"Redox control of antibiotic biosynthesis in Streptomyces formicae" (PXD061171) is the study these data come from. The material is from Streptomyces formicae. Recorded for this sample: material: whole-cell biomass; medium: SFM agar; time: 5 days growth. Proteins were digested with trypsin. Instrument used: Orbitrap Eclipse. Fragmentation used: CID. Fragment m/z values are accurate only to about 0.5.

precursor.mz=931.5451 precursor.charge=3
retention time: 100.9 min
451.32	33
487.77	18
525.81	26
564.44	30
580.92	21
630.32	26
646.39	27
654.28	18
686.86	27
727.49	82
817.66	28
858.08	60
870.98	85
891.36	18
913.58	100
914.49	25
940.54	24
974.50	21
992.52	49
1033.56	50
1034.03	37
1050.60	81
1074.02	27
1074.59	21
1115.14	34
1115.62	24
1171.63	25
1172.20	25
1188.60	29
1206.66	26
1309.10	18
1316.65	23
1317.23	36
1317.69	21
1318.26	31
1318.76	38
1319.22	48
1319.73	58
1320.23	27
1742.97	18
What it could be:
#1 (+304.21)-IEVSGTTPAVLLTGVHWYLK(+304.21) - 99%
Chemical formula: C119[13C]14H212N26[15N]4O34; Calculated mass: 2791.6133 Da; Precursor mass error: +0.0 ppm; Matched intensity: 58%; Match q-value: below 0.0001; Source protein: Alpha-N-acetylglucosaminidase (KY5_2214, A0A291Q6K1); Position in protein: 86-105; Order taken from the database: I1-V3, S4-T6, P8-A9, G14-V15
Identified fragments: y1 at 451.32, y5(2+) at 525.81, y2 at 564.44, b9(2+) at 580.92, b10(2+) at 630.32, b3 at 646.39, y8(2+) at 654.28, b11(2+) at 686.86, y3 at 727.49, b6 at 891.36, y4 at 913.58, y4 isotope at 914.49, b16(2+) at 940.54, b7-H2O at 974.50, b7 at 992.52, b17(2+) at 1033.56, y5 at 1050.60, y17(2+) at 1074.02, b18(2+) at 1115.14, b19(2+) at 1171.63, y19(2+) or y7-H2O at 1188.60, y7 at 1206.66, b15 at 1742.97